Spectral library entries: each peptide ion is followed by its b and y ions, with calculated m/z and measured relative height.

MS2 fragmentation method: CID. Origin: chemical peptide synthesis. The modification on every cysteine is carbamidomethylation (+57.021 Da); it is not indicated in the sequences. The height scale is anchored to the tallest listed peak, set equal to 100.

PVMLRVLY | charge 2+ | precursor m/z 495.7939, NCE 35
182.081 32 [y1]
197.128 29 [b2]
295.165 13 [y2]
299.181 5 [b5(2+)]
328.169 8 [b3]
332.213 3 [y5(2+)]
348.715 10 [b6(2+)]
394.234 3 [y3]
397.733 5 [y6(2+)]
405.257 77 [b7(2+)]
441.253 3 [b4]
550.335 10 [y4]
597.354 5 [b5]
663.419 26 [y5]
696.423 15 [b6]
794.459 100 [y6]
809.507 44 [b7]
893.528 10 [y7]

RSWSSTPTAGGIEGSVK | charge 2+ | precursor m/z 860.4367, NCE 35
246.181 2 [y2]
333.213 6 [y3]
373.706 5 [y8(2+)]
390.235 45 [y4]
409.224 1 [y9(2+)]
430.220 9 [b3]
452.220 2 [b8(2+)]
459.748 6 [y10(2+)]
487.738 3 [b9(2+)]
508.275 3 [y11(2+)]
516.249 3 [b10(2+)]
517.252 9 [b4]
519.277 31 [y5]
544.760 11 [b11(2+)]
558.798 3 [y12(2+)]
601.302 12 [b12(2+)]
602.314 1 [y13(2+)]
604.284 14 [b5]
632.361 11 [y6]
665.823 8 [b13(2+)]
689.383 20 [y7]
694.334 10 [b14(2+)]
705.331 97 [b6]
737.850 7 [b15(2+)]
738.870 8 [y15(2+)]
746.404 64 [y8]
782.386 2 [y16(2+)]
787.384 7 [b16(2+)]
802.384 6 [b7]
817.441 33 [y9]
903.432 26 [b8]
918.489 12 [y10]
974.469 57 [b9]
1015.542 78 [y11]
1031.490 35 [b10]
1088.512 51 [b11]
1116.589 14 [y12]
1201.596 73 [b12]
1203.622 12 [y13]
1290.654 9 [y14]
1330.639 100 [b13]
1387.660 20 [b14]
1474.692 30 [b15]
1476.733 7 [y15]
1563.765 11 [y16]
1573.760 49 [b16]

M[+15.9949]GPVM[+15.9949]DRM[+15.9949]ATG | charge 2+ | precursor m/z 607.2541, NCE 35
177.087 3 [y2]
205.064 3 [b2]
302.117 2 [b3]
395.159 2 [y4]
401.185 9 [b4]
410.178 1 [b7(2+)]
483.696 24 [b8(2+)]
505.226 78 [y9(2+)]
519.214 93 [b9(2+)]
533.736 4 [y10(2+)]
548.221 22 [b5]
551.261 15 [y5]
569.738 100 [b10(2+)]
663.248 11 [b6]
666.288 23 [y6]
813.323 25 [y7]
819.349 5 [b7]
912.391 2 [y8]
966.384 3 [b8]
1009.444 10 [y9]
1037.421 6 [b9]
1066.466 3 [y10]

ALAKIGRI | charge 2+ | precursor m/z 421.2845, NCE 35
185.128 27 [b2]
256.166 10 [b3]
288.203 2 [y2]
293.705 16 [y5(2+)]
329.224 84 [y6(2+)]
345.224 52 [y3]
355.737 23 [b7(2+)]
384.261 10 [b4]
385.766 21 [y7(2+)]
458.309 100 [y4]
497.345 18 [b5]
586.404 37 [y5]
657.441 58 [y6]
710.467 2 [b7]

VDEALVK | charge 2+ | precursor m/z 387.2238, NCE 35
147.113 9 [y1]
215.103 39 [b2]
246.181 7 [y2]
344.145 7 [b3]
359.265 12 [y3]
415.182 2 [b4]
430.302 13 [y4]
528.266 6 [b5]
559.345 100 [y5]
627.335 7 [b6]
674.372 70 [y6]

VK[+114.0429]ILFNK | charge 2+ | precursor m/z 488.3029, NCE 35
147.113 4 [y1]
261.156 17 [y2]
284.694 1 [b4(2+)]
317.700 5 [y5(2+)]
342.214 22 [b2]
358.229 1 [b5(2+)]
408.224 40 [y3]
415.250 1 [b6(2+)]
438.769 18 [y6(2+)]
455.298 22 [b3]
521.308 32 [y4]
568.382 23 [b4]
634.392 100 [y5]
715.450 23 [b5]
829.493 9 [b6]
876.530 5 [y6]

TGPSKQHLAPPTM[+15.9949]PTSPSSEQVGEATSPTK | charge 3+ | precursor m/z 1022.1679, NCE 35
345.213 2 [y3]
432.245 1 [y4]
604.330 2 [y6]
681.845 8 [b13(2+)]
709.344 4 [y14(2+)]
730.372 2 [b14(2+)]
733.373 2 [y7]
736.374 3 [b7]
752.860 1 [y15(2+)]
780.896 4 [b15(2+)]
790.394 7 [y8]
824.412 13 [b16(2+)]
849.458 6 [b8]
851.910 8 [y17(2+)]
889.463 3 [y9]
916.454 3 [b18(2+)]
920.495 61 [b9]
925.428 5 [y18(2+)]
959.970 2 [b19(2+)]
1073.004 100 [y21(2+)]
1088.521 2 [b21(2+)]
1108.523 11 [y22(2+)]
1138.055 4 [b22(2+)]
1146.564 2 [y11]
1165.065 2 [y23(2+)]
1215.648 2 [b12]
1231.087 1 [b24(2+)]
1233.596 3 [y12]
1317.129 5 [b26(2+)]
1320.628 2 [y13]
1360.645 3 [b27(2+)]
1361.671 3 [y26(2+)]
1362.683 5 [b13]
1417.681 16 [y14]
1459.736 1 [b14]
1504.713 3 [y15]
1702.813 6 [y17]

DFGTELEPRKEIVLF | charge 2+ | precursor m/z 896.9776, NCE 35
263.103 2 [b2]
279.170 1 [y2]
320.124 2 [b3]
421.172 4 [b4]
491.323 1 [y4]
550.214 8 [b5]
620.365 1 [y5]
622.374 4 [y10(2+)]
651.820 8 [b11(2+)]
663.298 12 [b6]
686.895 6 [y11(2+)]
708.362 14 [b12(2+)]
737.419 7 [y12(2+)]
748.460 6 [y6]
757.896 19 [b13(2+)]
765.930 12 [y13(2+)]
792.341 27 [b7]
814.438 31 [b14(2+)]
839.464 100 [y14(2+)]
1001.614 61 [y8]
1045.495 5 [b9]
1130.657 16 [y9]
1173.590 6 [b10]
1243.741 14 [y10]
1302.632 5 [b11]
1372.783 5 [y11]
1415.717 7 [b12]
1514.785 4 [b13]
1530.853 2 [y13]

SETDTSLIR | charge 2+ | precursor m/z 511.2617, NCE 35
175.119 7 [y1]
217.082 36 [b2]
288.203 9 [y2]
318.130 7 [b3]
401.287 7 [y3]
403.224 9 [y7(2+)]
433.157 4 [b4]
488.319 11 [y4]
534.204 7 [b5]
589.367 11 [y5]
704.394 18 [y6]
734.320 4 [b7]
805.441 100 [y7]
847.404 7 [b8]

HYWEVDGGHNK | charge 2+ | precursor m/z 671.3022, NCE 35
261.156 5 [y2]
301.130 43 [b2]
314.146 1 [y6(2+)]
398.215 3 [y3]
428.201 2 [y8(2+)]
444.188 1 [b7(2+)]
455.236 2 [y4]
487.209 8 [b3]
512.258 35 [y5]
521.241 1 [y9(2+)]
541.228 8 [b9(2+)]
598.249 20 [b10(2+)]
602.773 29 [y10(2+)]
616.251 12 [b4]
627.284 16 [y6]
715.320 7 [b5]
726.353 12 [y7]
830.347 30 [b6]
855.396 20 [y8]
887.368 2 [b7]
944.390 4 [b8]
1041.475 100 [y9]
1081.449 7 [b9]
1195.492 3 [b10]
1204.538 16 [y10]

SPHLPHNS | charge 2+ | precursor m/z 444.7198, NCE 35
220.093 2 [y2]
322.151 1 [b3]
352.677 100 [y6(2+)]
392.198 5 [b7(2+)]
401.204 2 [y7(2+)]
435.235 19 [b4]
454.204 4 [y4]
567.289 2 [y5]
669.347 2 [b6]
704.347 2 [y6]

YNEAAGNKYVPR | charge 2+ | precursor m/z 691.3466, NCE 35
272.172 43 [y2]
278.114 15 [b2]
371.240 26 [y3]
388.724 2 [y6(2+)]
407.156 13 [b3]
417.235 4 [y7(2+)]
452.754 11 [y8(2+)]
478.193 9 [b4]
488.272 40 [y9(2+)]
506.230 2 [b9(2+)]
534.303 55 [y4]
549.230 11 [b5]
552.793 47 [y10(2+)]
555.764 2 [b10(2+)]
604.291 2 [b11(2+)]
606.252 6 [b6]
609.815 36 [y11(2+)]
662.398 23 [y5]
720.295 4 [b7]
776.441 19 [y6]
833.463 100 [y7]
848.390 6 [b8]
904.500 85 [y8]
975.537 43 [y9]
1011.453 13 [b9]
1104.580 19 [y10]
1110.521 34 [b10]
1207.574 4 [b11]